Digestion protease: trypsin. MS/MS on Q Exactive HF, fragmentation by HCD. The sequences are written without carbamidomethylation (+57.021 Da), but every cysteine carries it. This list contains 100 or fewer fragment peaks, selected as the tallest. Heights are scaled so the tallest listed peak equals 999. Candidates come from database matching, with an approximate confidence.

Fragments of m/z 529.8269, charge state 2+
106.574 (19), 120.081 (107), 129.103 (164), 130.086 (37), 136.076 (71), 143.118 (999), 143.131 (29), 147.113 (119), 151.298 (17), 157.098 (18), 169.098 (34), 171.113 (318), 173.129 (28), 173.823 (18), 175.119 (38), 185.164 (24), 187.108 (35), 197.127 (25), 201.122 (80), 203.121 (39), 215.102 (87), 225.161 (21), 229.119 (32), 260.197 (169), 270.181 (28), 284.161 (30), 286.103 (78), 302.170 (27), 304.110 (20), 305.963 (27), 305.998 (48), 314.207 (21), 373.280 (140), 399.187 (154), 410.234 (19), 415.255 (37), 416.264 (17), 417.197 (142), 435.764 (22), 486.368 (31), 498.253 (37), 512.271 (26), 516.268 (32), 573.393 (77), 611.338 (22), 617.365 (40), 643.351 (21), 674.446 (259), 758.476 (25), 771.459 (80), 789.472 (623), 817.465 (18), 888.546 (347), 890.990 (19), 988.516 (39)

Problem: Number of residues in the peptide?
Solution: The peptide has 10 residues.

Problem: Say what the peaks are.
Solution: a2 143.118; y7 789.472; y8 888.546; b2 171.113; y6 674.446; y2 260.197; y1-H2O 129.103; int. DTSI 417.197; y3 373.280; y1 147.113; int. VD 215.102; int. SI 201.122; y7-H2O 771.459; y5 573.393; y1-NH3 130.086; int. TSII 415.255; int. VD-CO 187.108; y4 486.368; int. TSI-H2O 284.161; b3 270.181; int. SI-CO 173.129; int. TSI 302.170; y8-H2O++ 435.764; int. SII 314.207

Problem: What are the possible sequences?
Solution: GLVDTSIILK - firm

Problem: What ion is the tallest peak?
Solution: Ion: a2. m/z: 143.118. Corresponds to the first 2 residues (GL), charge 1+, minus CO.

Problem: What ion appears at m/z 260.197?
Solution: The peak at m/z 260.197 comes from y2, that is, the last 2 residues (LK), charge 1+.

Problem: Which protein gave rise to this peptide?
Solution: Phosphate butyryltransferase (ptb, Q18CK4), residues 97 to 106.